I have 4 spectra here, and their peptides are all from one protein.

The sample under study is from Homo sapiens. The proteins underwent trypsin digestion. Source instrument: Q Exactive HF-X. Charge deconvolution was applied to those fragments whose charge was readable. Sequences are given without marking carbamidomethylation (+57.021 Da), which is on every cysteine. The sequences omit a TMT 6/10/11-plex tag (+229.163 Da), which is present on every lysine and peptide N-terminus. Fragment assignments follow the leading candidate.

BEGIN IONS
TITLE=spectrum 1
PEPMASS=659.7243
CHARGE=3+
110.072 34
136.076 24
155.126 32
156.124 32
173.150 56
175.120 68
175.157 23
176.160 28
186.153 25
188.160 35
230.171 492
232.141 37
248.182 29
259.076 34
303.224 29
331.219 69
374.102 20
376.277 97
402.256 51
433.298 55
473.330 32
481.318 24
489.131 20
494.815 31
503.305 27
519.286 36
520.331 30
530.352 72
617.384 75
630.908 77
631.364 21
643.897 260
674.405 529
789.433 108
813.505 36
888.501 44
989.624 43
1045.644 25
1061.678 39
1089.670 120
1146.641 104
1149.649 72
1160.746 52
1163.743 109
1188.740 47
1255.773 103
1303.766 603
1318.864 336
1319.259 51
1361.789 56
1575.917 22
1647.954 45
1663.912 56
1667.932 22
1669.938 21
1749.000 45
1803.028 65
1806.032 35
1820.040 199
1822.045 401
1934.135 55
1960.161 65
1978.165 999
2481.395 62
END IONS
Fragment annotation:
376.28: y1 +K
433.30: y2 +G
520.33: y3 +S
617.38: y4 +P
674.41: y5 +G
789.43: y6 +D
888.50: y7 +V
1575.92: y11
331.22: b1 +T
402.26: b2 +A
503.31: b3 +T
631.36: b4 +Q
494.82: b5 2+ +K
1089.67: b6 +T
1188.74: b7 +V
1303.77: b8 +D
303.22: a1
1061.68: a6
1160.75: a7
230.17: intact tag
Interpretation: TATQKTVDGPSGK
Probability: 0.99
Competing matches: none

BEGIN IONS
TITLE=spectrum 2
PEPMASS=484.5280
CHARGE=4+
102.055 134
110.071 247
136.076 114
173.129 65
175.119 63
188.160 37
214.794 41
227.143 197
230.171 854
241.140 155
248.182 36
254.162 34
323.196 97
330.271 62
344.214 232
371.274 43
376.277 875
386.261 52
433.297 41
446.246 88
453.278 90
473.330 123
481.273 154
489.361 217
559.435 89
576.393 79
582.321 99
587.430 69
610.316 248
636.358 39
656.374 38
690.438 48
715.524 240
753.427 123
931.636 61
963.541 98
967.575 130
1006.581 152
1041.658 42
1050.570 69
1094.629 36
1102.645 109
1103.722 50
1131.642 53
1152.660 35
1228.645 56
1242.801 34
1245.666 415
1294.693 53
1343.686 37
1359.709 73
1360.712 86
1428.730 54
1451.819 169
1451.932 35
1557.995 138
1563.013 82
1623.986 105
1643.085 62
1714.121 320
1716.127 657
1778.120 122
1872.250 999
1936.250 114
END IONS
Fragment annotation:
376.28: y1 +K
489.36: y2 +L
576.39: y3 +S
690.44: y4 +N
344.21: b1 +N
481.27: b2 +H
241.14: b2 2+
610.32: b3 +E
967.58: b4 +K
323.20: b4 3+
1245.67: b6 +YD
1359.71: b7 +N
1228.65: b6-NH3
1428.73: b8-H2O
453.28: a2
582.32: a3
636.36: internal KYD
102.06: Imm-E
110.07: Imm-H
136.08: Imm-Y
230.17: intact tag
1360.71: b7 isotope
Interpretation: NHEKYDNSLK
Probability: 0.99
Competing matches: none

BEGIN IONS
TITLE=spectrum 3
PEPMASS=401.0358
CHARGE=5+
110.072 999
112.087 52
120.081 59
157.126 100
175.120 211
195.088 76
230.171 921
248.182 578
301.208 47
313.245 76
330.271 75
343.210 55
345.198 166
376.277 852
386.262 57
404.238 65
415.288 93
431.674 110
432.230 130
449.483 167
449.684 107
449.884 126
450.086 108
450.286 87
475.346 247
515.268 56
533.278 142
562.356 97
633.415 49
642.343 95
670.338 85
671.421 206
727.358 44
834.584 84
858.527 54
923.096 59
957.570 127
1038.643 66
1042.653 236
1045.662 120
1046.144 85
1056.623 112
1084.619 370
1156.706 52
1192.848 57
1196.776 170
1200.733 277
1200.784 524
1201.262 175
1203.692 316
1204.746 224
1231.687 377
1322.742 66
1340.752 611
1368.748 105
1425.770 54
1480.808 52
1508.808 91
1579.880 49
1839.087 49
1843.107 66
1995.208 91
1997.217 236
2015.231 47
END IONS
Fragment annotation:
376.28: y1 +K
475.35: y2 +V
633.42: y4 +GT
345.20: b1 +D
432.23: b2 +S
533.28: b3 +T
670.34: b4 +H
727.36: b5 +G
1084.62: b6 +K
1231.69: b7 +F
1368.75: b8 +H
1425.77: b9 +G
515.27: b3-H2O
1508.81: b10-H2O
404.24: a2
642.34: a4
1056.62: a6
1203.69: a7
1340.75: a8
562.36: internal GKF
110.07: Imm-H
120.08: Imm-F
230.17: intact tag
Interpretation: DSTHGKFHGTVK
Probability: 0.99
Competing matches: none

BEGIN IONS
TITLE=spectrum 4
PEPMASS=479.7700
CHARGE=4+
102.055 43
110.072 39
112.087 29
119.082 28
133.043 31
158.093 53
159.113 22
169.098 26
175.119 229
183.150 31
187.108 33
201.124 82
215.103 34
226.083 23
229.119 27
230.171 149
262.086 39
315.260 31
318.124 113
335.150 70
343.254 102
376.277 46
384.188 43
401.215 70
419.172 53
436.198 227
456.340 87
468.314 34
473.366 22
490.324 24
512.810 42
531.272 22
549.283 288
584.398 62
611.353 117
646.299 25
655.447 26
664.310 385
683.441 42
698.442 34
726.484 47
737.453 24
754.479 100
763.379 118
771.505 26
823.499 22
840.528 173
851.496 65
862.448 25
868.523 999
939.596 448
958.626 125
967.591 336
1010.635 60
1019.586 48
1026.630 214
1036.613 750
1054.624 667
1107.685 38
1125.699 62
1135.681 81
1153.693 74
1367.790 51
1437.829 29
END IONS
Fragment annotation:
175.12: y1 +R
335.15: y2 +C
436.20: y3 +T
549.28: y4 +L
664.31: y5 +D
763.38: y6 +V
862.45: y7 +V
683.44: b4
754.48: b5 +A
868.52: b6 +N
967.59: b7 +V
1054.62: b8 +S
1153.69: b9 +V
1367.79: b11 +VD
158.09: y1-NH3
318.12: y2-NH3
419.17: y3-NH3
531.27: y4-H2O
646.30: y5-H2O
468.31: b2-NH3
737.45: b5-NH3
851.50: b6-NH3
1036.61: b8-H2O
1135.68: b9-H2O
655.45: a4
726.48: a5
840.53: a6
939.60: a7
1026.63: a8
1125.70: a9
159.11: internal VS-CO
169.10: internal VS-H2O
187.11: internal VS
201.12: internal DL-CO
215.10: internal VD
229.12: internal DL
262.09: internal TC
384.19: internal PTAN
112.09: Imm-R-NH3
133.04: Imm-C(cam)
230.17: intact tag
Interpretation: RVPTANVSVVDLTCR
Probability: 0.99
Competing matches: none

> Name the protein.
Glyceraldehyde-3-phosphate dehydrogenase (GAPDH, P04406).

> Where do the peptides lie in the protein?
DSTHGKFHGTVK (50-61), NHEKYDNSLK (136-145), TATQKTVDGPSGK (182-194), RVPTANVSVVDLTCR (234-248).

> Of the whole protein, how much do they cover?
Out of 335 residues, 50; that is 15%.